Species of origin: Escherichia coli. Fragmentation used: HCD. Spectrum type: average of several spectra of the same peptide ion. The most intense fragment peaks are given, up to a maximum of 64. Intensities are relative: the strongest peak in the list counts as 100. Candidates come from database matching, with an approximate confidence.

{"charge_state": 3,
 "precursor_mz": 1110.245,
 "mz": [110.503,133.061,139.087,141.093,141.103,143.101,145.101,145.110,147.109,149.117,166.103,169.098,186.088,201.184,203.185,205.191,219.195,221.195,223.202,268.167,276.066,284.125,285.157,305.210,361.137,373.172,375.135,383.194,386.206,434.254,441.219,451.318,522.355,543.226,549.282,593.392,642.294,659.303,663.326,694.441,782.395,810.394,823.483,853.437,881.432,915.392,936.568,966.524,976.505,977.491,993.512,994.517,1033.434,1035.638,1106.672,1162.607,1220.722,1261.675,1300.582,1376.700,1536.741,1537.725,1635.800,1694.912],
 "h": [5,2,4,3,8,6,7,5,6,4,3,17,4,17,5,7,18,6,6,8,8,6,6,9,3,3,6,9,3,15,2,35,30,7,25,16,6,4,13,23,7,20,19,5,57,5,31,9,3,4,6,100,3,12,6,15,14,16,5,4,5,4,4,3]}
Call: (itraq8)-EN(deam)NFALPAVN(deam)C(cam)VGTDSINAVLETAAK(itraq8), 0.90; (itraq8)-ENN(deam)FALPAVN(deam)C(cam)VGTDSINAVLETAAK(itraq8), 0.05
The doubt is over which residue is modified.
Modifications: an iTRAQ 8-plex tag on the N-terminus, deamidation on N2, deamidation on N10, carbamidomethylation on C11 and an iTRAQ 8-plex tag on K26; Molecular formula: C130[13C]14H234N36[15N]2O49S; Share of listed intensity explained: 81%; Protein match: Fructose-bisphosphate aldolase class 2 (fbaA, P0AB71); Species: Escherichia coli
Identified fragments (best match): 141.103 -> PA-CO internal | 169.098 -> PA internal | 186.088 -> NA internal | 268.167 -> PAV internal | 276.066 -> N(deam)C(cam) internal | 285.157 -> NAV internal | 305.210 -> tag ion | 361.137 -> GTDS internal | 373.172 -> VGTD internal | 375.135 -> VN(deam)C(cam) internal | 383.194 -> PAVN(deam) internal | 386.206 -> SINA internal | 434.254 -> b1+ | 451.318 -> y1+ | 522.355 -> y2+ | 543.226 -> PAVN(deam)C(cam) internal | 549.282 -> b2+ | 593.392 -> y3+ | 642.294 -> PAVN(deam)C(cam)V internal | 663.326 -> b3+ | 694.441 -> y4+ | 782.395 -> a4+ | 810.394 -> b4+ | 823.483 -> y5+ | 853.437 -> a5+ | 881.432 -> b5+ | 936.568 -> y6+ | 966.524 -> a6+ | 976.505 -> b6-H2O+ | 977.491 -> b6-NH3+ | 994.517 -> b6+ | 1035.638 -> y7+ | 1106.672 -> y8+ | 1162.607 -> b8+ | 1220.722 -> y9+ | 1261.675 -> b9+ | 1376.700 -> b10+ | 1536.741 -> b11+ | 1537.725 -> b11+ isotope | 1635.800 -> b12+